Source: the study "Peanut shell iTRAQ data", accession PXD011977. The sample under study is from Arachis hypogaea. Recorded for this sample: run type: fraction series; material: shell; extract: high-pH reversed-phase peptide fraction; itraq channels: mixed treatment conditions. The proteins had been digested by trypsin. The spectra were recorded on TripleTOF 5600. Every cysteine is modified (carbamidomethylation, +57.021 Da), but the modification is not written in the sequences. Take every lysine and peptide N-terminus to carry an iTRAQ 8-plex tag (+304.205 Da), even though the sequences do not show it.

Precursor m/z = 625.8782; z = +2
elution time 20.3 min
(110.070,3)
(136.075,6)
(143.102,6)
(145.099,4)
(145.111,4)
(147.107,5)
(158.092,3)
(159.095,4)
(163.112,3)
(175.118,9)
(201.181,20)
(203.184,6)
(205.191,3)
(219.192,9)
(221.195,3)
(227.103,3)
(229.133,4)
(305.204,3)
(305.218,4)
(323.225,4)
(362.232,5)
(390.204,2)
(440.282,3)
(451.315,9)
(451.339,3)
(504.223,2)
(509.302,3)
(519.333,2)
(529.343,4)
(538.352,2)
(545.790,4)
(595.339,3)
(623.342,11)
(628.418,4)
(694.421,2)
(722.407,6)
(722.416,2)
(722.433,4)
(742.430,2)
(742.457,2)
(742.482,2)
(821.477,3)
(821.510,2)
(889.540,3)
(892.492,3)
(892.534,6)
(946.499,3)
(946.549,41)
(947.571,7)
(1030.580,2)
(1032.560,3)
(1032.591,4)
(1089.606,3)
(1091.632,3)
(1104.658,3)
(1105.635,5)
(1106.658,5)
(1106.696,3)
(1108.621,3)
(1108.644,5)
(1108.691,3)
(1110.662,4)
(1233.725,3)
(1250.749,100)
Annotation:
m/z 175.12: y1
m/z 529.34: y5
m/z 628.42: y6
m/z 742.46: y7
m/z 889.54: y8
m/z 362.23: b1
m/z 509.30: b2
m/z 623.34: b3
m/z 722.42: b4
m/z 821.48: b5
m/z 892.53: b6
m/z 158.09: y1-NH3
m/z 229.13: y2-NH3
m/z 595.34: a3
m/z 694.42: a4
m/z 1250.75: precursor
Interpretation: GFNVVAIAR (prob. 99%)
Modifications: only the fixed ones; Chemical formula: C50[13C]7H95N16[15N]O14; Share of listed intensity explained: 41%; Backbone bonds with an ion: 7 of 8; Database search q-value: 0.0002; Measured neutral mass: 1249.742 Da; Order not fixed by the main ion series: I7-A8